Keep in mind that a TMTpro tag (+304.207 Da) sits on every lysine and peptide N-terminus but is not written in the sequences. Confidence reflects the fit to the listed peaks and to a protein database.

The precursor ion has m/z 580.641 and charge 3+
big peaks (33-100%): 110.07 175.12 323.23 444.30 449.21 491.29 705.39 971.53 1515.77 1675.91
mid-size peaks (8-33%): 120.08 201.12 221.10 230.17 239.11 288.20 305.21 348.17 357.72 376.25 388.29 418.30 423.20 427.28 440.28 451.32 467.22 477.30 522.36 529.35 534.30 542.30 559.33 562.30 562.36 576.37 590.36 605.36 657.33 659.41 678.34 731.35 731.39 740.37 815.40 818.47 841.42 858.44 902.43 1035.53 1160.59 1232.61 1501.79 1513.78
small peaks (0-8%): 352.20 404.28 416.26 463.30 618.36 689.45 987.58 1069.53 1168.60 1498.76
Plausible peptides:
1. WVDLTM(ox)DDIRR: secure, 99%
Modified residues: oxidation on M6
Matched intensity: 36%
Bonds covered: 7 of 10
Observed mass: 1738.901 Da
Peak labels: 175.12 y1, 305.21 cleaved tag, 427.28 y3-17, 444.30 y3, 463.30 a1, 491.29 b1, 542.30 y4-17, 559.33 y4, 590.36 b2, 657.33 y5-17, 705.39 b3, 818.47 b4, 858.44 y7-64, 971.53 y8-64, 1035.53 y8, 1232.61 b8-64, 1501.79 b10-64

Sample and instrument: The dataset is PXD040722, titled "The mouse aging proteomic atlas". Material from Mus musculus was analysed. Experimental condition: strain: C57BL/6J; genotype: wild type; mixed in run: ages 6, 15, 24 and 30 months. Protease used: trypsin. Analysis was carried out on Orbitrap Fusion Lumos.